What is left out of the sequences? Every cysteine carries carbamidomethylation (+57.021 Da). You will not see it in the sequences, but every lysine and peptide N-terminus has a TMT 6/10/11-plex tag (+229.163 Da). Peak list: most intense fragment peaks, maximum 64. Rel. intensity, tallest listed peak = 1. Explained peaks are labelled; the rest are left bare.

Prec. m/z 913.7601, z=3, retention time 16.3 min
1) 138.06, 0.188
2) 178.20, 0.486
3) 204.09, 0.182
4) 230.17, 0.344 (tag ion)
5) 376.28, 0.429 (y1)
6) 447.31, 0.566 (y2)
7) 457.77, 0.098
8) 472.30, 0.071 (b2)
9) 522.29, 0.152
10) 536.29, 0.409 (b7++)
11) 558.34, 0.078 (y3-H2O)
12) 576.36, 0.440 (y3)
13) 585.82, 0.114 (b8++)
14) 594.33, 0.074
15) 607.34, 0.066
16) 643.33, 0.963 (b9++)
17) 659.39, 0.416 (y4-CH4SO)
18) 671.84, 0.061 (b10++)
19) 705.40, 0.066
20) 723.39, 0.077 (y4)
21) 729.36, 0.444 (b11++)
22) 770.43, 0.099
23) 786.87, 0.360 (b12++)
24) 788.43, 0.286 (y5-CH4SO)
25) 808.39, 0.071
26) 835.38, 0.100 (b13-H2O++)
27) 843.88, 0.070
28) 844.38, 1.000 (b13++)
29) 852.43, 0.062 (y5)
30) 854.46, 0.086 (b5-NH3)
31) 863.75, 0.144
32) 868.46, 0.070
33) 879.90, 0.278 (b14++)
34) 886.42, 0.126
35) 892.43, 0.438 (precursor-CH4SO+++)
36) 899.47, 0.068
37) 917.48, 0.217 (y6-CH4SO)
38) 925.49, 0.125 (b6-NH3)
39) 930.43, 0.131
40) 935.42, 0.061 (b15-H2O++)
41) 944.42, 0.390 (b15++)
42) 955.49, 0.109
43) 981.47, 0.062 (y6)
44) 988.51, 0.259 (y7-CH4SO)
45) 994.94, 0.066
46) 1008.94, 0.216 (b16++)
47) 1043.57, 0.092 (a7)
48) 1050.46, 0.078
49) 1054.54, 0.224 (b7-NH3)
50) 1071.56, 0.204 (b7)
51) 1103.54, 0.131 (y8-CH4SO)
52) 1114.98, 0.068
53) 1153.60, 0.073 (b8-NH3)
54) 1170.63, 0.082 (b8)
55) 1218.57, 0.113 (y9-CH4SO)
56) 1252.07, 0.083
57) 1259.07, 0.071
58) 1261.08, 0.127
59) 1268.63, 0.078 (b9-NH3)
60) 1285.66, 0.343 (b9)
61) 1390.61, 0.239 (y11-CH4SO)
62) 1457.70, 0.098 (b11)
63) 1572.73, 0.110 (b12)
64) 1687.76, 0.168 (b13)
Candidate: LERENAEVDGDDDAEEM(+15.99)EAK
Estimated probability: 99%
Calculated monoisotopic mass: 2738.2594 Da | Precursor error: -0.4 ppm | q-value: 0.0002 | From protein: Eukaryotic translation initiation factor 2 subunit 1 (Eif2s1, Q6ZWX6) | Residues: 293-312 | Species: Mus musculus | Observed mass: 2738.258 Da | Order not fixed by the main ion series: L1-E2, R3-E7

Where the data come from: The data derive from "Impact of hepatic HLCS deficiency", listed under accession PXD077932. The sample is from Mus musculus. Experimental condition: run type: fraction series; material: liver; genotype: Hlcs floxed; time: 24 h fasted; tmt mix: eGFP-injected control and iCre-injected Hlcs liver knockout; fraction: 1. Digestion enzyme: trypsin. Instrument = Orbitrap Fusion Lumos; fragmentation = HCD.